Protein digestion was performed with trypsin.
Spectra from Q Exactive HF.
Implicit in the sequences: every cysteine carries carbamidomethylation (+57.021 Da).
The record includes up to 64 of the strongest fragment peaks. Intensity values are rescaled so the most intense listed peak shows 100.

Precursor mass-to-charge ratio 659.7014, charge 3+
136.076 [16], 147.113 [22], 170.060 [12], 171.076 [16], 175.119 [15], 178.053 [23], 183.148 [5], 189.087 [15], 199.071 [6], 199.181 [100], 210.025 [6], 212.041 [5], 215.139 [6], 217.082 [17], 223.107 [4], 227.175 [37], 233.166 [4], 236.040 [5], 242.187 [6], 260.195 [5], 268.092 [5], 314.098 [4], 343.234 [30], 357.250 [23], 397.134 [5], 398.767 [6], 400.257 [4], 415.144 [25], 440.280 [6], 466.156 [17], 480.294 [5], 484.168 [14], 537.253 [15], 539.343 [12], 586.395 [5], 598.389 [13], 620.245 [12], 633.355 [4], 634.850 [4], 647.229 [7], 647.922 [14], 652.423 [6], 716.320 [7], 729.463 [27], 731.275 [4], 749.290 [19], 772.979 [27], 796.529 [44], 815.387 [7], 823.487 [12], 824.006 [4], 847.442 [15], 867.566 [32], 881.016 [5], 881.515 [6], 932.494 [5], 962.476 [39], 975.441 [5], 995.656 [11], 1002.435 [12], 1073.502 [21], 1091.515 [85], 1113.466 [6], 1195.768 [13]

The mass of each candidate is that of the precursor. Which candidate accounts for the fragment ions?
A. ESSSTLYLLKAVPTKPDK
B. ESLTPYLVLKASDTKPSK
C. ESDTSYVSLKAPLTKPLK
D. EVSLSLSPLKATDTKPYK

It's C: ESDTSYVSLKAPLTKPLK. How many b and y ions does each candidate match? 3 for A, 3 for B, 16 for C and 1 for D.

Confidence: very strong, 99%
Annotated peaks: y1 147.113 | y2 260.195 | y3 357.250 | y5 586.395 | y7 796.529 | y7(2+) 398.767 | y8 867.566 | y9 995.656 | y11 1195.768 | y11(2+) 598.389 | y12(2+) 647.922 | y13(2+) 729.463 | y14(2+) 772.979 | y15(2+) 823.487 | y16(2+) 881.016 | b2 217.082 | y2-H2O 242.187 | b2-H2O 199.071 | b3-H2O 314.098 | b4-H2O 415.144 | a2 189.087 | internal-LTK 343.234 | internal-SLKA 400.257 | imm Y 136.076 | y16(2+) 13C 881.515